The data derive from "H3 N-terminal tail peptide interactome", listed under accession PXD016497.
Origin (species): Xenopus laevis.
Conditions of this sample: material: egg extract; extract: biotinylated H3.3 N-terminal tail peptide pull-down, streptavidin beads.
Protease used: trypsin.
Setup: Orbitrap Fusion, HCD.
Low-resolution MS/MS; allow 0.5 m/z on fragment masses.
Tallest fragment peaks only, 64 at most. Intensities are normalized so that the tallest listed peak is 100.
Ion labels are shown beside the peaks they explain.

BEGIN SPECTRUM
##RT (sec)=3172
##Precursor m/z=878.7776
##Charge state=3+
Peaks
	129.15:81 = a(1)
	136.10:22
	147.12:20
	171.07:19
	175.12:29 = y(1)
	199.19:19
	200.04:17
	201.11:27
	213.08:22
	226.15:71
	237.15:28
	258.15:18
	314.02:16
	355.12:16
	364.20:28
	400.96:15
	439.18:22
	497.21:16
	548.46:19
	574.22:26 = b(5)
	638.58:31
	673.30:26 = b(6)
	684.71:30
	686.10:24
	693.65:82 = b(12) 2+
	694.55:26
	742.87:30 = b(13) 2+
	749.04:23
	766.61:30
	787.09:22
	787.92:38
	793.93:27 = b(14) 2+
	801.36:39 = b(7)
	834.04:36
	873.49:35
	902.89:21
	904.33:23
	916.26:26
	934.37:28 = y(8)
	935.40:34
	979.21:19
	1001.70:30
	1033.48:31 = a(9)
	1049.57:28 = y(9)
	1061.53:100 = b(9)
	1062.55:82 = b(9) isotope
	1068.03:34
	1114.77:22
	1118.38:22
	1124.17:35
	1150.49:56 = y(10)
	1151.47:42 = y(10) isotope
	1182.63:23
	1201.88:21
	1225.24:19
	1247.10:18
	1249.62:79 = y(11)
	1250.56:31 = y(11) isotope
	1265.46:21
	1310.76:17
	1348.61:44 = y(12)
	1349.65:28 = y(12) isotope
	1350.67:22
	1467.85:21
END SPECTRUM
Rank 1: RGVFNVQMEPKVVTDTDETELAR
ID confidence: fairly confident
Modifications: none | Formula: C112H184N32O39S | Calculated mass: 2633.3119 Da | Explained intensity: 44% | Bond coverage: 10 of 22 | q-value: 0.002 | Order not shown by the fragments: R1-N5, M8-E9, P10-K11, T16-A22